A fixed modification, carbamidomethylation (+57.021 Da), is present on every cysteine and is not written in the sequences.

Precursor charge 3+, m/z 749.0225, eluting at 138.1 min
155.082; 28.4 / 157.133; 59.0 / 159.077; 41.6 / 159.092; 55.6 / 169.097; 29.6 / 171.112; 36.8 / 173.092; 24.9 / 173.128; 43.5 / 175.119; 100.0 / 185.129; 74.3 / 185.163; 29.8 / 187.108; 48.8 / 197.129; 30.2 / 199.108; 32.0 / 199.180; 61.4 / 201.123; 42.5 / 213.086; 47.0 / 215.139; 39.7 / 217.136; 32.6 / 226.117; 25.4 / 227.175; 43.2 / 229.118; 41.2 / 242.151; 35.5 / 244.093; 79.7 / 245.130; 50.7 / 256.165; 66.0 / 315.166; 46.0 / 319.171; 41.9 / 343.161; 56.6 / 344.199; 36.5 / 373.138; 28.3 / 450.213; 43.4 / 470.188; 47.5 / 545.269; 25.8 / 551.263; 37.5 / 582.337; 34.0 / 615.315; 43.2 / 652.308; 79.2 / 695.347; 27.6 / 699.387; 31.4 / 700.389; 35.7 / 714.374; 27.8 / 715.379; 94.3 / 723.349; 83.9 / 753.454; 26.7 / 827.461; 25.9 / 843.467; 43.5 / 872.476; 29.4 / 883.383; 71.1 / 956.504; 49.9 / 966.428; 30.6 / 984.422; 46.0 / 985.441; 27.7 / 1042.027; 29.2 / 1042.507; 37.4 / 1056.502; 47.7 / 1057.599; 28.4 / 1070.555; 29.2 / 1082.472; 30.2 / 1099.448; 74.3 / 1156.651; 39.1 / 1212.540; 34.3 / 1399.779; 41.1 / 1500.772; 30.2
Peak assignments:
175.119  y1 +R
319.171  y3 +GS
450.213  y4 +M
551.263  y5 +T
652.308  y6 +T
723.349  y7 +A
883.383  y8 +C
984.422  y9 +T
1099.448  y10 +D
1212.540  y11 +L
159.077  b2 +GT
966.428  y9-H2O
Rank 1: GTESPTLFSLLDTCATTMGSR
Confidence: very strong
Alternative assignments: -
Mods: only the fixed ones
Formula: C93H153N25O35S2
Theoretical neutral mass: 2244.0402 Da
Bond coverage: 11 of 20
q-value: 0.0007

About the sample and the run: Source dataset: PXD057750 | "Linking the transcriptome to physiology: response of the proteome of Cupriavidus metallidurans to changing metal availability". Organism(s): Cupriavidus metallidurans CH34. Ultrasonication, ultracentrifugation into soluble and membrane fractions, SP3 digestion with trypsin/Lys-C, C18 cleanup; 180 min nanoLC gradient, Orbitrap Exploris 480 with FAIMS, label-free. Digest: trypsin. The instrument in this experiment was Orbitrap Exploris 480; ions were fragmented by HCD.